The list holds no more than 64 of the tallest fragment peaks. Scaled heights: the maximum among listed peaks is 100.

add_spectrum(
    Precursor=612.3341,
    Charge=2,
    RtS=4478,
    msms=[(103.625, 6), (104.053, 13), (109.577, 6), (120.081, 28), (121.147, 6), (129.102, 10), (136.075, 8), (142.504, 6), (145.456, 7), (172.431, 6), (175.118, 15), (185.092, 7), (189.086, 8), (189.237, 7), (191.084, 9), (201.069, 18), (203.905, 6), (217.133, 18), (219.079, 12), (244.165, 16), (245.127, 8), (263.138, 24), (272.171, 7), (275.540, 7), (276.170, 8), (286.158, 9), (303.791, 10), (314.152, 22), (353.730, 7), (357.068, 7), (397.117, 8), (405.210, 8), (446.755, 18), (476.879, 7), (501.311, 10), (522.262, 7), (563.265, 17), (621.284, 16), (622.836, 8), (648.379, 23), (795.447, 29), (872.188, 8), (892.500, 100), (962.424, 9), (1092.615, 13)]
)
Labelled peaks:
175.12,y1
501.31,y4
648.38,y5
795.45,y6
892.50,y7
446.76,y7²⁺
1092.62,y9
219.08,b2
201.07,b2-H2O
314.15,b3-H2O
191.08,a2
217.13,internal PF-CO
245.13,internal PF
104.05,M immonium
120.08,F immonium
Proposed peptide: MSLPFFNVIR - very strong, 99%
Mods: none
Calculated monoisotopic mass: 1222.6533 Da
Matched intensity: 56%
Bond coverage: 7 of 9
Measured neutral mass: 1222.654 Da

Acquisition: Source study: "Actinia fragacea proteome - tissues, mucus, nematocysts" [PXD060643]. Species sampled: Actinia fragacea. The sample: extract: SDT buffer protein extract, trypsin digest. The protease used was trypsin. Acquisition instrument: Q Exactive HF.